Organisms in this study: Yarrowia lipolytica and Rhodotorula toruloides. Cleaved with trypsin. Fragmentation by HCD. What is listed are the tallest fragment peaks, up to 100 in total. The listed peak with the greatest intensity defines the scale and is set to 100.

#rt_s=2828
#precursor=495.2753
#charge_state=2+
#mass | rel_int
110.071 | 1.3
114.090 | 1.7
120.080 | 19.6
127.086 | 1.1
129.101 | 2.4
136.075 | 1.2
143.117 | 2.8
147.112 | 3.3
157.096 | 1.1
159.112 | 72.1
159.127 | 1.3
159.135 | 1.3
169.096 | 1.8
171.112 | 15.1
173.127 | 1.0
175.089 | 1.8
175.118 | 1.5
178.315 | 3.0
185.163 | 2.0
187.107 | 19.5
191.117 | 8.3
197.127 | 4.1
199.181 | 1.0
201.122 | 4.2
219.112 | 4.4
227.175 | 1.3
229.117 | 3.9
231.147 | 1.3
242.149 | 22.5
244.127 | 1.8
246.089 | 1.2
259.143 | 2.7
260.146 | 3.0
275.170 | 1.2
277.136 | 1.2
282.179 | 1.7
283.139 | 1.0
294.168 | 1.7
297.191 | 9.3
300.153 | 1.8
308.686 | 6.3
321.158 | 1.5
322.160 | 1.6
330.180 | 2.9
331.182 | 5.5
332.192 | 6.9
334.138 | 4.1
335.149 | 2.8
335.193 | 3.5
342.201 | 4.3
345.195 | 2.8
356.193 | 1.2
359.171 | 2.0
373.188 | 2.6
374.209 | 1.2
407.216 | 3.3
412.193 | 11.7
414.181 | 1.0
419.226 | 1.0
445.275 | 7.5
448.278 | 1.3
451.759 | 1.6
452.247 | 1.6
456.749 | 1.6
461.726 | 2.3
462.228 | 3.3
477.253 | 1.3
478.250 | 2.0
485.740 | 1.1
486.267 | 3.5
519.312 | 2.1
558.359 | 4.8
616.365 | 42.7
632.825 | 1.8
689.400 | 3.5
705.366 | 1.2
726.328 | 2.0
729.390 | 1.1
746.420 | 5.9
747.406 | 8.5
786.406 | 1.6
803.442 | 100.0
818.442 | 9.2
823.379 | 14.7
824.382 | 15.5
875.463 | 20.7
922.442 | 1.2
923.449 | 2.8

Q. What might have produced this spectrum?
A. SVGGMILGQK, high, 99%

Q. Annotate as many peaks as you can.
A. y1 +K = 147.112, y2 +Q = 275.170, y3 +G = 332.192, y4 +L = 445.275, y5 +I = 558.359, y6 +M = 689.400, y7 +G = 746.420, y8 +G = 803.442, y9(2+) +V = 451.759, b2 +SV = 187.107, b3 +G = 244.127, y1-H2O = 129.101, y7-NH3 = 729.390, b2-H2O = 169.096, b4-H2O = 283.139, b5-H2O = 414.181, a2 = 159.112, precursor-H2O(2+) = 486.267, int. LG-CO = 143.117, int. VG = 157.096, int. LG = 171.112, int. IL-CO = 199.181, int. IL = 227.175, int. GGM = 246.089, int. GGMI = 359.171

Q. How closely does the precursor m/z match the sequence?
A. A theoretical m/z of 495.2761 puts the error at -1.5 ppm.